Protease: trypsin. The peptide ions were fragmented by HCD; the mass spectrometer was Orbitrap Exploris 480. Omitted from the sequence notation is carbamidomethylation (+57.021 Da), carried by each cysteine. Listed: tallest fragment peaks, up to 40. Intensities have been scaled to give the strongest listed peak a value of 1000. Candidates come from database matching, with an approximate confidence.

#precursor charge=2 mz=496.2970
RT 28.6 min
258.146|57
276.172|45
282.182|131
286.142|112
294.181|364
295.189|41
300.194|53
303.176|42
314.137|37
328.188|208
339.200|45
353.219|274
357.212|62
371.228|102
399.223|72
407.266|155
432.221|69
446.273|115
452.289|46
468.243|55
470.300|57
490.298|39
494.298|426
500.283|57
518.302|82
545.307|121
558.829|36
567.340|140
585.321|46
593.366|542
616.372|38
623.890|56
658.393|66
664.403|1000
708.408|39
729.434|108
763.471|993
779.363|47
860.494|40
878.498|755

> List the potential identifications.
LDVAVSLFK
Confidence: 99%

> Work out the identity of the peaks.
258.146 int. AVS; 276.172 y2-H2O; 286.142 int. DVA; 294.181 y2; 300.194 a3; 328.188 b3; 357.212 int. VAVS; 371.228 a4; 399.223 b4; 407.266 y3; 494.298 y4; 585.321 b6; 593.366 y5; 664.403 y6; 763.471 y7; 860.494 y8-H2O; 878.498 y8

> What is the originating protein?
Tetratricopeptide repeat protein (BHS09_12195, A0AAE6FYN9), residues 148 to 156 (shared; other genes: 2).

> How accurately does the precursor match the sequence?
The calculated m/z is 496.2948, so the error is +4.5 ppm.